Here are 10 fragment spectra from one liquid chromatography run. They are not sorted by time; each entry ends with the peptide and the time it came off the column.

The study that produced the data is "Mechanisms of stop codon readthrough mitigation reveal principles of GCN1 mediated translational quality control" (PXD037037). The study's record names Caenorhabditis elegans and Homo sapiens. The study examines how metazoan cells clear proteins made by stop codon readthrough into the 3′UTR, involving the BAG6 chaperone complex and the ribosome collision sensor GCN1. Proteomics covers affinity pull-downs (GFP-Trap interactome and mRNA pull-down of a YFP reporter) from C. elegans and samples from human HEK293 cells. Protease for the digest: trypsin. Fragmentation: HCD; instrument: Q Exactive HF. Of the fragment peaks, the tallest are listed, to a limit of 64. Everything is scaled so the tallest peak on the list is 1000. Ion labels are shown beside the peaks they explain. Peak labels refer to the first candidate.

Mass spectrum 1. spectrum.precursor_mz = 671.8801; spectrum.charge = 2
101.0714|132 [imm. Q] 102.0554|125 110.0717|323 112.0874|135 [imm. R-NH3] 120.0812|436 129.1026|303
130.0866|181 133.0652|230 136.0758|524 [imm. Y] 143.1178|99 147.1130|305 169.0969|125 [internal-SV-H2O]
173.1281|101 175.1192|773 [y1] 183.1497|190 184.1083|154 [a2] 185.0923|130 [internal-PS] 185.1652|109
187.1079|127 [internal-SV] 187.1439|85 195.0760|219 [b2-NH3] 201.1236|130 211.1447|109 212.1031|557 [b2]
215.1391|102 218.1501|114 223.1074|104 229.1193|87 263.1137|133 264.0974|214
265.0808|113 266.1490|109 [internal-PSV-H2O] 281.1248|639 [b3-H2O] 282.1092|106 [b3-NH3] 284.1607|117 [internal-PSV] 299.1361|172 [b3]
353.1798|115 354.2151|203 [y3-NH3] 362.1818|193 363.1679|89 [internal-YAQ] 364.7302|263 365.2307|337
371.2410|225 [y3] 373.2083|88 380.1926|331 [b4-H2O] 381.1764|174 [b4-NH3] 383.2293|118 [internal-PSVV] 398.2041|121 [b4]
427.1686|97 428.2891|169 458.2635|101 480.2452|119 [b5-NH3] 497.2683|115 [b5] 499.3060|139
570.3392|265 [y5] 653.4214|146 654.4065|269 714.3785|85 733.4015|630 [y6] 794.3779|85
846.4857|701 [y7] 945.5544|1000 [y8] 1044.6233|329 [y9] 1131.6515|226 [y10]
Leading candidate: NPSVVIYAQPVR - 99%
Eluted at 91.7 min

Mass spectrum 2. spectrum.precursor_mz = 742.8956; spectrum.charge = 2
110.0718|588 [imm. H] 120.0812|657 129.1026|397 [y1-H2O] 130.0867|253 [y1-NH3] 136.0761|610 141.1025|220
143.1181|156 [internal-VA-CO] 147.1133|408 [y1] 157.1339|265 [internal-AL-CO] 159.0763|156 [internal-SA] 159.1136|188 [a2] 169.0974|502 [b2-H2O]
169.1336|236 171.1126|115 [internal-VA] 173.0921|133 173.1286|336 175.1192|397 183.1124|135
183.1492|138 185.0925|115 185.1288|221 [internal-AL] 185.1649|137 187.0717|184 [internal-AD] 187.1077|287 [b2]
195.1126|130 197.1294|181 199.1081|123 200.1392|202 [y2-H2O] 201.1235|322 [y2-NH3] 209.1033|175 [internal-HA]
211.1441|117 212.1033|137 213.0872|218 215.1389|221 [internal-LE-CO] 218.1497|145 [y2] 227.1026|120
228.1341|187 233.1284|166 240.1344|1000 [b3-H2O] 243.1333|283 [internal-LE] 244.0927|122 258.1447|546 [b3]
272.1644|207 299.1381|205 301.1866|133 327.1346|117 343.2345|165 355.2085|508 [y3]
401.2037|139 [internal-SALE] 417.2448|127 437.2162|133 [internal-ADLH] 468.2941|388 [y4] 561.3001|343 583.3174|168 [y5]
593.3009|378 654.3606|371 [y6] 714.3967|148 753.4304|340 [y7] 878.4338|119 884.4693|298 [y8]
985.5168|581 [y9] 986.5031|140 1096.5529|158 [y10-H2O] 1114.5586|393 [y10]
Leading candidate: VSALETMVADLHAK - 99%
Eluted at 126.0 min

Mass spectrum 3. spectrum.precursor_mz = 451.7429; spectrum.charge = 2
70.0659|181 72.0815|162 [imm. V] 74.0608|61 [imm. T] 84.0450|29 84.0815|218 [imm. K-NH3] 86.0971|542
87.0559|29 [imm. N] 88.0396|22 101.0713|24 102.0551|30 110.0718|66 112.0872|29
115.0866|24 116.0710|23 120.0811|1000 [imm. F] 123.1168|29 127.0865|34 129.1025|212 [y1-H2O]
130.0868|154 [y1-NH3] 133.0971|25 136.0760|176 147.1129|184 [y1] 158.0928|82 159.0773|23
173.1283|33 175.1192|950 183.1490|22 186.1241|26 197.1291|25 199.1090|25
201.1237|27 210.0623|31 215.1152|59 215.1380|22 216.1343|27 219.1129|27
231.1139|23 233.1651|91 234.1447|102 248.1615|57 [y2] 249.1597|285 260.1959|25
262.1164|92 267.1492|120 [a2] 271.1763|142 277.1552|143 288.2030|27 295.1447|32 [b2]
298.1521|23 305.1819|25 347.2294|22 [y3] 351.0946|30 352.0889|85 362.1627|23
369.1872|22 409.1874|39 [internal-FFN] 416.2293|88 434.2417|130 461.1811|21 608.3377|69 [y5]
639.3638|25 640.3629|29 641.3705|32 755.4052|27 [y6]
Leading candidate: FFFNVTK - 95%
Eluted at 111.1 min

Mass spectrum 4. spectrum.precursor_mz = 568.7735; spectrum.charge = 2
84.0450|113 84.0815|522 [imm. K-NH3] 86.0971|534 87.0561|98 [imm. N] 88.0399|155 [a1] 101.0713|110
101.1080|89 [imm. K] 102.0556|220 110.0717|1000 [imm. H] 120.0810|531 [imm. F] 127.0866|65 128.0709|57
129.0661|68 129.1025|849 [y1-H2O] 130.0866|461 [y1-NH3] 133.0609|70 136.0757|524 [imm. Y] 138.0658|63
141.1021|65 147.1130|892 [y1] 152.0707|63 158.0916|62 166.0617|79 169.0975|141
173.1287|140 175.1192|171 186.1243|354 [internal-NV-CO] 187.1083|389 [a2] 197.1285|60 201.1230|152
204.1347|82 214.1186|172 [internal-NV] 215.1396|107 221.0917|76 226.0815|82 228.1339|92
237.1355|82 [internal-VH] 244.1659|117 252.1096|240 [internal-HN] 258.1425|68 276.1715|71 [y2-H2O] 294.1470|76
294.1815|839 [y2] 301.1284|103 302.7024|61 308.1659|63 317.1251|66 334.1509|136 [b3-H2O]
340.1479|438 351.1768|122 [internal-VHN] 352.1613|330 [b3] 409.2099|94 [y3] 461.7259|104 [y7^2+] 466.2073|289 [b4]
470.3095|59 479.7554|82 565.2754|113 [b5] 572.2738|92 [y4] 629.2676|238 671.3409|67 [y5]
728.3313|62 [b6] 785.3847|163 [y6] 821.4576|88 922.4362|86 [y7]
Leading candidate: DVHNVYDFK - 99%
Eluted at 61.2 min

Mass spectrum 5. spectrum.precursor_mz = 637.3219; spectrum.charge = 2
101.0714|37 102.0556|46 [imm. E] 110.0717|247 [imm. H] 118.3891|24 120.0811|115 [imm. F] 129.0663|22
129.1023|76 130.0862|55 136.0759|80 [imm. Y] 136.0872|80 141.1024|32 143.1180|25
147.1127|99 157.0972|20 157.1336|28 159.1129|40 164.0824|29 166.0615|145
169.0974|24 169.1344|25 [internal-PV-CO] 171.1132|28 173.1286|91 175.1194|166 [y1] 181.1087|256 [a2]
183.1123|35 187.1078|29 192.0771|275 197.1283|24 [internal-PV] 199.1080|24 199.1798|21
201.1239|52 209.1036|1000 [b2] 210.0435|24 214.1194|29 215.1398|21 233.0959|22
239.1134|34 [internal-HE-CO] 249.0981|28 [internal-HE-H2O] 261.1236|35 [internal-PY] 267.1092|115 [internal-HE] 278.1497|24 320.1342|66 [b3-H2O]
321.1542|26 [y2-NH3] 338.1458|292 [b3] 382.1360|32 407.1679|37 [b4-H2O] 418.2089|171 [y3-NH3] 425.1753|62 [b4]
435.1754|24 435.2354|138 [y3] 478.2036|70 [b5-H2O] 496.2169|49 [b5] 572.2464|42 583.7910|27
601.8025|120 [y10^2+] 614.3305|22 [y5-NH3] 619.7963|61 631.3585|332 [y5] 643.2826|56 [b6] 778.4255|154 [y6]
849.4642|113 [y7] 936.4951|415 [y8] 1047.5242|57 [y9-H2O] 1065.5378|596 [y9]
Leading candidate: AHESAFPVPYR - 99%
Eluted at 73.2 min

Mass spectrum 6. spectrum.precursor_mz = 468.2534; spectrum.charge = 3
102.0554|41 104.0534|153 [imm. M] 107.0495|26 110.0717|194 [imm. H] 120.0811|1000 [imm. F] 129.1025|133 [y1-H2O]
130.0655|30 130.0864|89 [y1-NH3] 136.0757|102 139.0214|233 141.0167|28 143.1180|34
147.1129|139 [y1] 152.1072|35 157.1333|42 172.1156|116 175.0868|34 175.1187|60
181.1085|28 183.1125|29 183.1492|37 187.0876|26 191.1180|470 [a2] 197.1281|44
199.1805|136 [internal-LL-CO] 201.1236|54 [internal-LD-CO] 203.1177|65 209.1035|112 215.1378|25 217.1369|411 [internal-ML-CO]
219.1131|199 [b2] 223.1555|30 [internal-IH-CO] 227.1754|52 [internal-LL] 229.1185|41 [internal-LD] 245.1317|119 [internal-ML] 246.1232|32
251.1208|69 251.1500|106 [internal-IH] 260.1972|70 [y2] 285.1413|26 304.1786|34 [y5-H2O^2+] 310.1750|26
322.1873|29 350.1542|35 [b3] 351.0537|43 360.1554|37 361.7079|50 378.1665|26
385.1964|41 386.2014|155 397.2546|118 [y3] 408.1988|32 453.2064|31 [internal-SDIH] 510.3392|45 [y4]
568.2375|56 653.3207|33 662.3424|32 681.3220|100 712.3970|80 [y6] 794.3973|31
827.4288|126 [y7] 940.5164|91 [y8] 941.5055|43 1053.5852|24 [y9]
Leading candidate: AFMLLDSDIHLK - 99%
Eluted at 134.6 min

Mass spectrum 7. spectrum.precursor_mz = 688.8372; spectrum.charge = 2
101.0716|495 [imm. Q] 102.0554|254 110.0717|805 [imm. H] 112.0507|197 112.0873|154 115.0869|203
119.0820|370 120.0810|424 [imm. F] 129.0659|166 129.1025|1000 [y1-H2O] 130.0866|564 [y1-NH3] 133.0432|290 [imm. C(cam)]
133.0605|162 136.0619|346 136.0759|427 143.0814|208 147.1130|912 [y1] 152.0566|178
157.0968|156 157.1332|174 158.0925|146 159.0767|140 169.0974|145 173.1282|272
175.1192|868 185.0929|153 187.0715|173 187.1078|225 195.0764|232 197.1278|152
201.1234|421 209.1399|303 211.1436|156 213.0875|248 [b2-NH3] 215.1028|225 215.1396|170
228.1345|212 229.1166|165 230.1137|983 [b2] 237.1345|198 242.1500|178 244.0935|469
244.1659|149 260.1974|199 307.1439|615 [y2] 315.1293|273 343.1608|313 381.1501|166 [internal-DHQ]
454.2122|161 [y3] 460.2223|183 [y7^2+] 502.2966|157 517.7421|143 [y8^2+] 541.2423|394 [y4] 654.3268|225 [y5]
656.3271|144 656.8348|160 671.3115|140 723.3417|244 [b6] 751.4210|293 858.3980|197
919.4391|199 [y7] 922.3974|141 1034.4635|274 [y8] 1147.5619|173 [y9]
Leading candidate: TQIDHQISFC(cam)K - 99%
Eluted at 60.9 min

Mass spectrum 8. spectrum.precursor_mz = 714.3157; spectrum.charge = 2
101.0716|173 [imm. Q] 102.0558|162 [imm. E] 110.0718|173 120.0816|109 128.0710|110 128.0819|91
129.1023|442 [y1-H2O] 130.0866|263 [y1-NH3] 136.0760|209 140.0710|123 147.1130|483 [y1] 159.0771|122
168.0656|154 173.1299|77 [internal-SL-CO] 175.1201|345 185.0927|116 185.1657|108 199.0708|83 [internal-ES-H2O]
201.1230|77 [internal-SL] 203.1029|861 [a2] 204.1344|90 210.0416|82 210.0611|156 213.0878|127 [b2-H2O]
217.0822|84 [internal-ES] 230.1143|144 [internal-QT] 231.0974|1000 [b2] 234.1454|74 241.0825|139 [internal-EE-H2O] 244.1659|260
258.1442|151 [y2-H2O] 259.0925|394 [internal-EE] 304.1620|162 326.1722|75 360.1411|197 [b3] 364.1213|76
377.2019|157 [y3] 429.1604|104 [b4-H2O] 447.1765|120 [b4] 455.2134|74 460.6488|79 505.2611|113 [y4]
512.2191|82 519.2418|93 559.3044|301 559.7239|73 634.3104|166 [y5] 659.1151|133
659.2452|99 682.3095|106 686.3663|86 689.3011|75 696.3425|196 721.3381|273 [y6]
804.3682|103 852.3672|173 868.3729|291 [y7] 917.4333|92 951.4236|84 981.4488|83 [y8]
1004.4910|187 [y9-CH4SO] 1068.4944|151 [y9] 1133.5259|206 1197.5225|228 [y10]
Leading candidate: TEESLM(ox)SEQTEK - 99%
Eluted at 26.7 min

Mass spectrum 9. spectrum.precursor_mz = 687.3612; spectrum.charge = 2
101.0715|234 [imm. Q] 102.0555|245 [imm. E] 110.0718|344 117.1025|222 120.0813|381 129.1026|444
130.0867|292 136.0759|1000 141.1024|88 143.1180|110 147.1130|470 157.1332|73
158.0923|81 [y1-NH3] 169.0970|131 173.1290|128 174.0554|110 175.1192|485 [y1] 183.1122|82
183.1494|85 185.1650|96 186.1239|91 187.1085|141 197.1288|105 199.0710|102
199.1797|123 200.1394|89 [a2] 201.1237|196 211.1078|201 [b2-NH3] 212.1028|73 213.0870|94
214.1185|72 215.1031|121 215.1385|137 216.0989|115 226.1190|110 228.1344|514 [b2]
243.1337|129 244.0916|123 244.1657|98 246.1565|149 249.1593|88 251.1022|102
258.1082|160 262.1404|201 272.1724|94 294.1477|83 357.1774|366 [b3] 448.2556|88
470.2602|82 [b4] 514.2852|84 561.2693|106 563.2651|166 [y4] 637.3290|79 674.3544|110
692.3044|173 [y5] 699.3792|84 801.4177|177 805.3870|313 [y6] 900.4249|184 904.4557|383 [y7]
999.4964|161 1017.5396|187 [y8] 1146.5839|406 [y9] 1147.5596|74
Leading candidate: VQEIVLEMQER - 99%
Eluted at 99.3 min

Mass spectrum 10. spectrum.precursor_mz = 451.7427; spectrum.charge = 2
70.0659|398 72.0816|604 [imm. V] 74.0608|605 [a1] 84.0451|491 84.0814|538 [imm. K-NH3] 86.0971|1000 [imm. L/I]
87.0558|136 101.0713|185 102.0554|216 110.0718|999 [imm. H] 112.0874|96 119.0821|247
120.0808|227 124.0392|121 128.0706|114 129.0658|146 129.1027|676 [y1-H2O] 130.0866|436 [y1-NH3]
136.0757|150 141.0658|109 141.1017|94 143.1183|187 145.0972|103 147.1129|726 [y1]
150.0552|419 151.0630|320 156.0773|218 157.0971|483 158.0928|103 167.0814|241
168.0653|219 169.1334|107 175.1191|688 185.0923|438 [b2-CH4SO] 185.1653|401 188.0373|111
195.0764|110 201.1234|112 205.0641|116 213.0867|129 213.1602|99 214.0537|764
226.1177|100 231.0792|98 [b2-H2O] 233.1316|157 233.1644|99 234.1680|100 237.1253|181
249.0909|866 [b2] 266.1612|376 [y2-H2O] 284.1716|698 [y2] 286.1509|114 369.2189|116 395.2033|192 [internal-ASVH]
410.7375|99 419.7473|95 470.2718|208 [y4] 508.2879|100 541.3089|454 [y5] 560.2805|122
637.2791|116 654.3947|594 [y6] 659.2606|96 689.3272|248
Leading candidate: TM(ox)IASVHK - 99%
Eluted at 16.5 min